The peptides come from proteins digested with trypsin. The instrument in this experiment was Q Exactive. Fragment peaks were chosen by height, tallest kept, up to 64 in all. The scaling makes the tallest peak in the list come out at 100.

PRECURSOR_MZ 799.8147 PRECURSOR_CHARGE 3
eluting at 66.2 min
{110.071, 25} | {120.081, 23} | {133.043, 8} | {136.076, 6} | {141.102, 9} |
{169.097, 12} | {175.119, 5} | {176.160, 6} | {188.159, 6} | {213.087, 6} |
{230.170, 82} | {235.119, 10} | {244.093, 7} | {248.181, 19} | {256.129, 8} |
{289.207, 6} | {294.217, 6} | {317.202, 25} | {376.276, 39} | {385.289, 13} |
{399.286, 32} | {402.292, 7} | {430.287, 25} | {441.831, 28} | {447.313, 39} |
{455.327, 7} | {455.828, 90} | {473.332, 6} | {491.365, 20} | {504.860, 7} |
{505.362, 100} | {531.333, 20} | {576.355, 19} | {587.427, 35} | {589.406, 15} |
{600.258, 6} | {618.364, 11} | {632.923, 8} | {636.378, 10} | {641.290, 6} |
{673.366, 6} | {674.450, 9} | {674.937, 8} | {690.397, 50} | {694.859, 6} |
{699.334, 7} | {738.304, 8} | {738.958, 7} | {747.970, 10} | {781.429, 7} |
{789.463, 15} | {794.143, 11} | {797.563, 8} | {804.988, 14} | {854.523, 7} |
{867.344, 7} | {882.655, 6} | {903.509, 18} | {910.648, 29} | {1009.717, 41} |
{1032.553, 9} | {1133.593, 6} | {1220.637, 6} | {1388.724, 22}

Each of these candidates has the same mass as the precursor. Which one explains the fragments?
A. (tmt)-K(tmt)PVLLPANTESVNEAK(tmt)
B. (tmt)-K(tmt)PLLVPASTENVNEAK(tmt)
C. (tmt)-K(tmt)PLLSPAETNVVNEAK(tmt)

Answer: B

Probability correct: 99%
Marked peaks: 505.362 is b5++ | 455.828 is b4++ | 230.170 is tag ion | 690.397 is y4 | 1009.717 is b5 | 376.276 is y1 | 447.313 is y2 | 587.427 is b1 | 399.286 is b3++ | 910.648 is b4 | 430.287 is y2-NH3 | 1388.724 is y11 | 576.355 is y3 | 903.509 is y6 | 789.463 is y5 | 589.406 is b7++ | 804.988 is b11++ | 169.097 is PA internal | 794.143 is parent-NH3+++ | 747.970 is b10++ | 1032.553 is y7 | 141.102 is PA-CO internal | 632.923 is b8++ | 797.563 is b3 | 256.129 is PAS internal | 674.937 is b9-NH3++ | 854.523 is b12++ | 738.958 is b10-H2O++ | 244.093 is EN internal | 694.859 is y11++ | 1133.593 is y8 | 294.217 is b1++ | 1220.637 is y9 | 600.258 is PASTEN internal | 882.655 is a4 | 673.366 is y4-NH3